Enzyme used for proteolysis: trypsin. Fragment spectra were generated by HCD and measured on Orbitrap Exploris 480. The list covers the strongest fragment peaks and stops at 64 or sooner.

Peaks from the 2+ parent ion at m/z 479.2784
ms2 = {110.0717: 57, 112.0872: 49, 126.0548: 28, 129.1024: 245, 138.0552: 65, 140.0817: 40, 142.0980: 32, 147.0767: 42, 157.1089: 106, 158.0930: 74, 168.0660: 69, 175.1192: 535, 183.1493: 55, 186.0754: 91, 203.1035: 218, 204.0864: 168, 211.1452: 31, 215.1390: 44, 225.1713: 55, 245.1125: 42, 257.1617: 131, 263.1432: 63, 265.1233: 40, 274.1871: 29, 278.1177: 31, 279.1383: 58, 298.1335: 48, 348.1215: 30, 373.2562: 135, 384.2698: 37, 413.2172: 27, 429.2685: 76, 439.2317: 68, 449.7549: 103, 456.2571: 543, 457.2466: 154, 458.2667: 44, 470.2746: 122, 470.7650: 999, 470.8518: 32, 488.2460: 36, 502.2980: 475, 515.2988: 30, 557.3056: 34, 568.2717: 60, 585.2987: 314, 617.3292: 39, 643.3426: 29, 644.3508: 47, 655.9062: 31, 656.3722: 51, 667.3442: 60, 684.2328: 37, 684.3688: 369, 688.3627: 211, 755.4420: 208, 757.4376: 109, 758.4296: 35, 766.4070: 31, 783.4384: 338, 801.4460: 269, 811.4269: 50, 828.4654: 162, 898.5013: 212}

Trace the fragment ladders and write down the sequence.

The neutral mass of the precursor (m/z 479.2784, 2+) is 956.542 Da.

y ladder, starting at 19.018 for water plus a proton, read from the C-terminus:
y1 175.1192: +156.1014 = R
y2 274.1871: +99.0679 = V
y3 373.2562: +99.0691 = V
y4 502.2980: +129.0418 = E
y5 617.3292: +115.0312 = D
y6 688.3627: +71.0335 = A
y7 801.4460: +113.0833 = L/I
Final y -> MH+: 156.10 = R

b series, N-terminal residue first, counted from a proton (1.007):
b? 456.2571: +455.2498 = an unread stretch
b? 585.2987: +129.0416 = E
b? 684.3688: +99.0701 = V
b? 783.4384: +99.0696 = V
Step from the last b ion to MH+ less water: 156.10 = R

Sequence matched: RIADEVVR (theoretical mass 956.540 Da). Caveat: nothing in these steps tells L from I.

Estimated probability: 0.99
Ions assigned:
* 175.1192 = y1
* 274.1871 = y2
* 373.2562 = y3
* 502.2980 = y4
* 617.3292 = y5
* 688.3627 = y6
* 801.4460 = y7
* 456.2571 = b4
* 585.2987 = b5
* 684.3688 = b6
* 783.4384 = b7
* 157.1089 = y1-H2O
* 158.0930 = y1-NH3
* 257.1617 = y2-NH3
* 439.2317 = b4-NH3
* 568.2717 = b5-NH3
* 667.3442 = b6-NH3
* 766.4070 = b7-NH3
* 557.3056 = a5
* 656.3722 = a6
* 755.4420 = a7
* 470.2746 = prec-H2O(2+)
* 470.7650 = prec-NH3(2+)
* 112.0872 = imm(R-NH3)